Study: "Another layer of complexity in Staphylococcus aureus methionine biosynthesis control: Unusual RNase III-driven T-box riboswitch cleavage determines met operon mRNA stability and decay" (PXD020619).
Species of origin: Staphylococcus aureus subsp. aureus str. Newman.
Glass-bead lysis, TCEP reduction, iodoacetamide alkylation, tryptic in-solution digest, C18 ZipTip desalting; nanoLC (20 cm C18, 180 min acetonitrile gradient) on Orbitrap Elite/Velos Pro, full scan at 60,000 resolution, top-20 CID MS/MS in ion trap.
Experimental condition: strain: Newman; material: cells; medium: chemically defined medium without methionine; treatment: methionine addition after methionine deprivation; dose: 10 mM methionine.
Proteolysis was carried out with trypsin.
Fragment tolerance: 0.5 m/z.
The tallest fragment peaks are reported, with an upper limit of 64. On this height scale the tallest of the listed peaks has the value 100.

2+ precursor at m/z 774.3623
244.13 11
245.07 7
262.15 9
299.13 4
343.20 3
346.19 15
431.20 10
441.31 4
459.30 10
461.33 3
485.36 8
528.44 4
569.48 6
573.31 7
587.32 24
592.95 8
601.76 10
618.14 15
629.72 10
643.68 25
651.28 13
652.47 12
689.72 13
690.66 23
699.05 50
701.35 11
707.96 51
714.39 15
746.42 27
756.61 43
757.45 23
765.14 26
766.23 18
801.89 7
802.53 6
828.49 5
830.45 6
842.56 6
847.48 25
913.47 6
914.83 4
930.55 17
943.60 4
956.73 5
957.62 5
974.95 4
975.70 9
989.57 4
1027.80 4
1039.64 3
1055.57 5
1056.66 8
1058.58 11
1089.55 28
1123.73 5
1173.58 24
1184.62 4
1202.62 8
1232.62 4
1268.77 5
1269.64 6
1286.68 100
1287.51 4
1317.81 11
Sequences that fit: {"TEDINQTKQDIQD": "confident"}
Chemical formula: C62H102N18O28 | Theoretical neutral mass: 1546.7111 Da | Bond coverage: 11 of 12 | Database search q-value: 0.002 | Residues whose order the peaks leave open: T1-E2
Marked peaks: y2-H2O (244.13), y2 (262.15), b3 (346.19), a4 (431.20), b4-H2O (441.31), b4 (459.30), b5 (573.31), b10^2 (587.32), y10-H2O^2 (592.95), y10^2 (601.76), b12-H2O^2 (699.05), b6 (701.35), b12^2 (707.96), y6 (746.42), b7 (802.53), y7-NH3 (830.45), y7 (847.48), b8-NH3 (913.47), b8 (930.55), y8-H2O (957.62), y8 (975.70), b9 (1058.58), y9 (1089.55), b10 (1173.58), y10-H2O (1184.62), y10 (1202.62), b11-H2O (1268.77), b11-NH3 (1269.64), b11 (1286.68), b11 13C (1287.51), y11 (1317.81)